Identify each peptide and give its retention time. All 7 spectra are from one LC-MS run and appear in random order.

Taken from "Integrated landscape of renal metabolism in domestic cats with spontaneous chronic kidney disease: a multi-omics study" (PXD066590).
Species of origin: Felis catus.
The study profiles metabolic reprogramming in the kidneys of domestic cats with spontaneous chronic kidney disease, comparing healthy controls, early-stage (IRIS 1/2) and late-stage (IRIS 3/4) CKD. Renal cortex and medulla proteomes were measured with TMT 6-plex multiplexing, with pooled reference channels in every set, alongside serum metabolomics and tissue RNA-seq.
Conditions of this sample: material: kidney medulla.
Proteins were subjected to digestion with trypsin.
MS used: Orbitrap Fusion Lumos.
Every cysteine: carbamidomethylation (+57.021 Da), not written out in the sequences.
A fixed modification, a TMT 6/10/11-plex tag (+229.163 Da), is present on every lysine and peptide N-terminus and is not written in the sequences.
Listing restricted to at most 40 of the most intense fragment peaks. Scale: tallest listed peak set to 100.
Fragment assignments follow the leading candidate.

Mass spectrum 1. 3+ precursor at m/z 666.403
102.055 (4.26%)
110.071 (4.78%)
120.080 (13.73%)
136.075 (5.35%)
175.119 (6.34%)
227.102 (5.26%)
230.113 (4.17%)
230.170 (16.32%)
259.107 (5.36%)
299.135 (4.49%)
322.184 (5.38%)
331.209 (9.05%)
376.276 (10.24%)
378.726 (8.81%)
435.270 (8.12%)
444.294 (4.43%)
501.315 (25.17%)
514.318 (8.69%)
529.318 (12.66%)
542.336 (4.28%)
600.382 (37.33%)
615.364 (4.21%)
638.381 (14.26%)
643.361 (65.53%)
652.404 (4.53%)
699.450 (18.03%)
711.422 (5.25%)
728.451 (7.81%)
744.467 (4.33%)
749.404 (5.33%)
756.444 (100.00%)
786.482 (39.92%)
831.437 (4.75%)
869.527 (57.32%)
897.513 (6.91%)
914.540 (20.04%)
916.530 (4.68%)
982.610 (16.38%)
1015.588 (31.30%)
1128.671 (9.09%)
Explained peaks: b5 (756.444) | b4 (643.361) | b6 (869.527) | y8 (786.482) | y6 (600.382) | y10 (1015.588) | y5 (501.315) | y9 (914.540) | y7 (699.450) | b7 (982.610) | intact tag (230.170) | y11 (1128.671) | y3 (331.209) | b3 (514.318) | a5 (728.451) | y9-17 (897.513) | y1 (175.119) | y4 (444.294) | imm E (102.055) | a4 (615.364) | int. TQ (230.113)
Call: GNLELILTQSVVGLGVR
Confidence: 99%
RT: 154.1 min

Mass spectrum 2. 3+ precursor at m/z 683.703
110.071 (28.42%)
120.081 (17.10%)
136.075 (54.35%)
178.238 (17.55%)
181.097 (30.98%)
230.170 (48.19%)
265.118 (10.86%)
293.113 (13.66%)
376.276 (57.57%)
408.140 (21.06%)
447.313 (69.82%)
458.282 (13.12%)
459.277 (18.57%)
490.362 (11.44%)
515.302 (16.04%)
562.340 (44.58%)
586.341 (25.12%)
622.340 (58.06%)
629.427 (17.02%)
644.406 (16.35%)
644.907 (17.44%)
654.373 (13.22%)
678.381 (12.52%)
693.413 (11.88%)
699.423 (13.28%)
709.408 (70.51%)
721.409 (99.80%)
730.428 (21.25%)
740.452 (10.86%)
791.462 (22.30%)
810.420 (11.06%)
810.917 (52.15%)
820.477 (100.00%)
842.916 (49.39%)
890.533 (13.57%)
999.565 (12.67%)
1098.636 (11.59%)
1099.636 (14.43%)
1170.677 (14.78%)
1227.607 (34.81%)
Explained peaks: b6 (820.477) | b5 (721.409) | y4 (709.408) | y2 (447.313) | b4 (622.340) | y1 (376.276) | imm Y (136.075) | intact tag (230.170) | y3 (562.340) | b9 (1227.607) | int. YED (408.140) | b3 (459.277) | imm F (120.081) | int. YE (293.113) | a5 (693.413) | int. YE-28 (265.118)
Call: GTAYVVYEDIFDAK
Confidence: 99%
RT: 146.7 min

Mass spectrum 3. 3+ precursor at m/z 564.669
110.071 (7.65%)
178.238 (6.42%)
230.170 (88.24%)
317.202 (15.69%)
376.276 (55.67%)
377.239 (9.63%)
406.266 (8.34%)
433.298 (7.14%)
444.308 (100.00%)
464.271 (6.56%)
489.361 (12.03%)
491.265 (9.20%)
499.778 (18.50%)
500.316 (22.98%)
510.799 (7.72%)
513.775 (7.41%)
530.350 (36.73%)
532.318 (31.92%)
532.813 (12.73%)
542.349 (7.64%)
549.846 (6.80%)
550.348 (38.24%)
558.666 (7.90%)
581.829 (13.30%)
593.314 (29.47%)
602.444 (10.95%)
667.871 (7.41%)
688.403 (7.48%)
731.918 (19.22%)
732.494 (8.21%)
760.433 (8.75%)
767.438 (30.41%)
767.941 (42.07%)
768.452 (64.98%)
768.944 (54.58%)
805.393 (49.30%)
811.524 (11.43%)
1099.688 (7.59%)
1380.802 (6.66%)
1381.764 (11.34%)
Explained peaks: y4(2+) (444.308) | intact tag (230.170) | y1 (376.276) | b5 (805.393) | y6(2+) (550.348) | y3 (530.350) | b3 (593.314) | b1 (317.202) | b6(2+) (581.829) | prec-18(3+) (558.666) | y6 (1099.688) | y8(2+) (688.403) | y2 (433.298) | b2 (464.271)
Call: SFEPDKPGK
Confidence: 99%
RT: 31.5 min

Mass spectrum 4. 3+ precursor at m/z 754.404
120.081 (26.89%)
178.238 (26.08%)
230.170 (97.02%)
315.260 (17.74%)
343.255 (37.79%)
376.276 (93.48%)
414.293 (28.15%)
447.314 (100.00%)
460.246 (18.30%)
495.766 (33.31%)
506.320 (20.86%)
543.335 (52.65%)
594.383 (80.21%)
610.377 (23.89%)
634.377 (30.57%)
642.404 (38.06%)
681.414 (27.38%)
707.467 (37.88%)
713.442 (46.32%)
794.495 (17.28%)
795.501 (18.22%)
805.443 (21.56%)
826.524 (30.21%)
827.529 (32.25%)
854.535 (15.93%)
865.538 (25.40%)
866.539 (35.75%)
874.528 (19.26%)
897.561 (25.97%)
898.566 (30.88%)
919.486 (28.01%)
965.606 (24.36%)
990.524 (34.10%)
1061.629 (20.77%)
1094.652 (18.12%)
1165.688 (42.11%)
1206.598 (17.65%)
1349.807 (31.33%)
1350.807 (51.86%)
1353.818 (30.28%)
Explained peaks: y2 (447.314) | intact tag (230.170) | y1 (376.276) | y3 (594.383) | y4 (707.467) | b7 (990.524) | b3 (634.377) | b6 (919.486) | imm F (120.081) | b5 (805.443) | b2 (506.320) | b9 (1206.598) | y5 (854.535)
Call: YLQGNNASENSFLFAK
Confidence: 98%
Likely interfering peptide: LAEVALAYAK, 2+, precursor 753.97. Ions: b2 (414.293) | b3 (543.335) | y3 (610.377) | b4 (642.404) | y4 (681.414) | b5 (713.442) | y5 (794.495) | b6 (826.524) | y6 (865.538) | b7 (897.561)
RT: 126.0 min

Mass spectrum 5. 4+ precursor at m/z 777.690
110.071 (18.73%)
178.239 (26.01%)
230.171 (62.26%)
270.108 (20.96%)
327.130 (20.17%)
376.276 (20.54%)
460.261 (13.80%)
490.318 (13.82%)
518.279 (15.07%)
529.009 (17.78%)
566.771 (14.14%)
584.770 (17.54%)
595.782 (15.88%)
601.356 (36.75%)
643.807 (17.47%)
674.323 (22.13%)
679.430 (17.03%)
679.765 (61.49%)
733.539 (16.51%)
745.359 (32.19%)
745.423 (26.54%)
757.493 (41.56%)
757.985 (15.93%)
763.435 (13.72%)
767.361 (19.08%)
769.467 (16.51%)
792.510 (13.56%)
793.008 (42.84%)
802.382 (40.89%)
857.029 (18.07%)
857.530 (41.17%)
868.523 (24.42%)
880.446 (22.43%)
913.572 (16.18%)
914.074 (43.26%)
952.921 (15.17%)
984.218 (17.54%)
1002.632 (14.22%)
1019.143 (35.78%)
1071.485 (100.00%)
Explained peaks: b9 (1071.485) | intact tag (230.171) | y13(3+) (679.765) | y11(2+) (914.074) | y9(2+) (793.008) | y8(2+) (757.493) | y10(2+) (857.530) | b6 (802.382) | y13(2+) (1019.143) | b5 (745.359) | b4 (674.323) | int. PGD (270.108) | y1 (376.276) | int. GPGD (327.130) | y9(3+) (529.009) | y2 (733.539) | y16(3+) (769.467) | y5 (1002.632)
Call: EGEEAGPGDPLLEAGPKPGDKK
Confidence: 99%
RT: 64.6 min

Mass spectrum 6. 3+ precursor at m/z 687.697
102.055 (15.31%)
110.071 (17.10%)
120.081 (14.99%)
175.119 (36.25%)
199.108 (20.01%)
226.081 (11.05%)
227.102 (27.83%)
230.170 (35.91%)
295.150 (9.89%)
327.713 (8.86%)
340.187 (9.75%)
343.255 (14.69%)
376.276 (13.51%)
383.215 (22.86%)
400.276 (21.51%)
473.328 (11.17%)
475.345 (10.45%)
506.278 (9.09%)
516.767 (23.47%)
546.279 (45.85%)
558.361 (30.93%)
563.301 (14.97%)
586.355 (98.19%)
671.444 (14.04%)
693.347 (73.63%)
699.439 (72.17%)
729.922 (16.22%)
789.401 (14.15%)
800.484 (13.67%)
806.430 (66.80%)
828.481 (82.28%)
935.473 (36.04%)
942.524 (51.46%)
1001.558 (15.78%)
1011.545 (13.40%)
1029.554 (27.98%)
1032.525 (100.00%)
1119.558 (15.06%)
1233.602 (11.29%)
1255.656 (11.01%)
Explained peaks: y8 (1032.525) | b3 (586.355) | b5 (828.481) | y5 (693.347) | b4 (699.439) | y6 (806.430) | b6 (942.524) | y4 (546.279) | y1 (175.119) | y7 (935.473) | intact tag (230.170) | a3 (558.361) | b7 (1029.554) | int. PE (227.102) | y8(2+) (516.767) | y3 (383.215) | b2 (400.276) | int. PE-28 (199.108) | imm H (110.071) | a7 (1001.558) | imm E (102.055) | y9 (1119.558) | imm F (120.081) | b1 (343.255) | y6-17 (789.401) | a4 (671.444) | a5 (800.484) | b7-18 (1011.545) | y10 (1233.602) | b9 (1255.656) | y2-17 (295.150) | int. PEL (340.187)
Call: LGWLENSPELFYAHR
Confidence: 99%
RT: 138.4 min

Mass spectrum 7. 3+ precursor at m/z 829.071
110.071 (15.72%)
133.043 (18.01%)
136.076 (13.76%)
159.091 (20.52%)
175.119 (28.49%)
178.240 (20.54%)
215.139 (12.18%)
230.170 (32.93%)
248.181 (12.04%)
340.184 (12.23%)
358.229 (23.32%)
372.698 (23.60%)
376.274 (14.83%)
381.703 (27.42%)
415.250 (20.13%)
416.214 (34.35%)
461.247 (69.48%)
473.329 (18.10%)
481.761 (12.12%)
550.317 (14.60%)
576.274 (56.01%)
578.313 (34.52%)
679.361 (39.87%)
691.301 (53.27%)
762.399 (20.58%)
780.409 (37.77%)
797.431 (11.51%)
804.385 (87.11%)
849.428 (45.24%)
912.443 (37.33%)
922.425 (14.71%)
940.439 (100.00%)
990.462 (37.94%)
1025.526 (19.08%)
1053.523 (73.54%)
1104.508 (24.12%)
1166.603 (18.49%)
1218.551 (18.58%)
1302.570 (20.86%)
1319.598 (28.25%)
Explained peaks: b6 (940.439) | y7 (804.385) | b7 (1053.523) | y4 (461.247) | y5 (576.274) | y6 (691.301) | b4 (679.361) | y8 (990.462) | b5 (780.409) | a6 (912.443) | b3 (578.313) | intact tag (230.170) | y1 (175.119) | y11 (1319.598) | y9 (1104.508) | b1 (358.229) | y11-17 (1302.570) | b5-18 (762.399) | imm W (159.091) | b2 (415.250) | a7 (1025.526) | y10 (1218.551) | b8 (1166.603) | imm C(cam) (133.043) | b6-18 (922.425) | a3 (550.317) | imm Y (136.076) | int. LT (215.139)
Call: QGYTTCLLTNNWLDDSAQR
Confidence: 99%
RT: 134.7 min